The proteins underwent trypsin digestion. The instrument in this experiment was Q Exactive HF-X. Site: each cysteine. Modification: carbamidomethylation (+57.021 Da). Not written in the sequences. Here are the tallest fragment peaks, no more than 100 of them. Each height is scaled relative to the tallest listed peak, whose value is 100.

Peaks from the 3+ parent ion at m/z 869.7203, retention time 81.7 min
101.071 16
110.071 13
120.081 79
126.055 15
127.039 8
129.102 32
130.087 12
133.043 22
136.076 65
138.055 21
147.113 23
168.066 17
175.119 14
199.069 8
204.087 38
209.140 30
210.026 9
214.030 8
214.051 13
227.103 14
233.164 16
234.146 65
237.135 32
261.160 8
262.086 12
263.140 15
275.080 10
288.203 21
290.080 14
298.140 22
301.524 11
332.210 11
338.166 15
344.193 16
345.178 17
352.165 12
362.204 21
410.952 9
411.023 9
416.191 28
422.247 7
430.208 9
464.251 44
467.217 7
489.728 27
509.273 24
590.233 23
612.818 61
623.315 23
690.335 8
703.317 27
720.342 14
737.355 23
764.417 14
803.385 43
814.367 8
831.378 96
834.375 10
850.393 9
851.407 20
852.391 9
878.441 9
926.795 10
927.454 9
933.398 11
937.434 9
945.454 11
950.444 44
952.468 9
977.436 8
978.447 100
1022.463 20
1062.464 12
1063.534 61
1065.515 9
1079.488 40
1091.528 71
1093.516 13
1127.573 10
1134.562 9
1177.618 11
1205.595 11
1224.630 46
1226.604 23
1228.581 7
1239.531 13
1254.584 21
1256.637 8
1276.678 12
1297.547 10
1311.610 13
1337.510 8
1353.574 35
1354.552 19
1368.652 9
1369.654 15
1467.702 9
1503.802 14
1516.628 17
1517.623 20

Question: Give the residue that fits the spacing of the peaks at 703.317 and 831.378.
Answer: Measured gap 128.061 versus residue mass 128.059: a match to glutamine (Q).

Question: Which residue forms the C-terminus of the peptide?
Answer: That is lysine (K).

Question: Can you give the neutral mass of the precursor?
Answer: 2606.139 Da, found by subtracting 1.00728 from the m/z and multiplying the difference by 3.

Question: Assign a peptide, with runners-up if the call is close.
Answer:
- SRGECLQFIYGGCGGNNNNFQSK: 99%

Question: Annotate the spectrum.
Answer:
y1	147.113
y2	234.146
y3	362.204
y4	509.273
y5	623.315
y6	737.355
y7	851.407
y9	1022.463
y10	1079.488
y11	1239.531
y13	1353.574
y14	1516.628
b4	430.208
b5	590.233
b6	703.317
b6++	352.165
b7	831.378
b7++	416.191
b8	978.447
b8++	489.728
b9	1091.528
b10	1254.584
b11	1311.610
b12	1368.652
y1-H2O	129.102
y1-NH3	130.087
y3-H2O	344.193
y3-NH3	345.178
y6-NH3	720.342
y7-NH3	834.375
y10-NH3	1062.464
b7-NH3	814.367
a7	803.385
a9	1063.534
a10	1226.604
int. FI-CO	233.164
int. FI	261.160
int. EC-CO	262.086
int. GGC	275.080
int. EC	290.080
immonium Q	101.071
immonium F	120.081
immonium C(cam)	133.043
immonium Y	136.076
b12 13C	1369.654
y14 13C	1517.623